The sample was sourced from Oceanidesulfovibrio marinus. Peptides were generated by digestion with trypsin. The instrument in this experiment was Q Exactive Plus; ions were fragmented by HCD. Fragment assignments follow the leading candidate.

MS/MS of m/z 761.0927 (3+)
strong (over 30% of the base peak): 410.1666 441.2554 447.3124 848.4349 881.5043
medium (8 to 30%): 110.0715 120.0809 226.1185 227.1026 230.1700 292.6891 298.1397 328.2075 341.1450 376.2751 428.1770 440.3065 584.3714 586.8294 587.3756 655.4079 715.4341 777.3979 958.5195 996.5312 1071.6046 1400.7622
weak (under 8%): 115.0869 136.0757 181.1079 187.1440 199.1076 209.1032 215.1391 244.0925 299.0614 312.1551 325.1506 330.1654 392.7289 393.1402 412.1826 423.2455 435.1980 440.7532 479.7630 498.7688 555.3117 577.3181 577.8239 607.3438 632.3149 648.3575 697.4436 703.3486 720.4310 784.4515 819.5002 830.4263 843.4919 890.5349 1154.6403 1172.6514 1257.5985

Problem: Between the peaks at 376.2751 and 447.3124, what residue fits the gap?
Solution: The gap comes to 71.0373. The residue that fits is alanine (A), residue mass 71.0371.

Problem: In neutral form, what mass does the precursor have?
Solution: In daltons, 2280.256, from (m/z − 1.00728) × 3.

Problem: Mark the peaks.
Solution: immonium H = 110.0715 | immonium F = 120.0809 | int AH-28 = 181.1079 | int LT-28 = 187.1440 | int PE-28 = 199.1076 | int AH = 209.1032 | int LT = 215.1391 | int PE = 227.1026 | cleaved tag = 230.1700 | int QD = 244.0925 | y3^2 = 292.6891 | int PEA = 298.1397 | int DLT-18 = 312.1551 | y4^2 = 328.2075 | int DLT = 330.1654 | y1 = 376.2751 | y5^2 = 392.7289 | int PEAH = 435.1980 | b2 = 440.3065 | y6^2 = 441.2554 | y2 = 447.3124 | y7^2 = 498.7688 | y8^2 = 555.3117 | y3 = 584.3714 | b3 = 587.3756 | y4 = 655.4079 | b4 = 715.4341 | y5 = 784.4515 | b5 = 843.4919 | y6 = 881.5043 | b6 = 958.5195 | y7 = 996.5312 | b7 = 1071.6046 | b8-18 = 1154.6403 | b8 = 1172.6514 | b10 = 1400.7622

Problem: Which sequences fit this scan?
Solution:
1. (+229.16)-PLFQQDLTLDPEAHAK(+229.16) | 0.99

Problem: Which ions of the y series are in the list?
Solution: y1, y2, y3, y4, y5, y6, y7 and y8.

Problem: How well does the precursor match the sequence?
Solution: The theoretical m/z is 761.0913, which gives an error of +1.9 ppm.

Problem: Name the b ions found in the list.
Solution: b2, b3, b4, b5, b6, b7, b8 and b10.

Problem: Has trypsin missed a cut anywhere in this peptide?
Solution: No site was missed.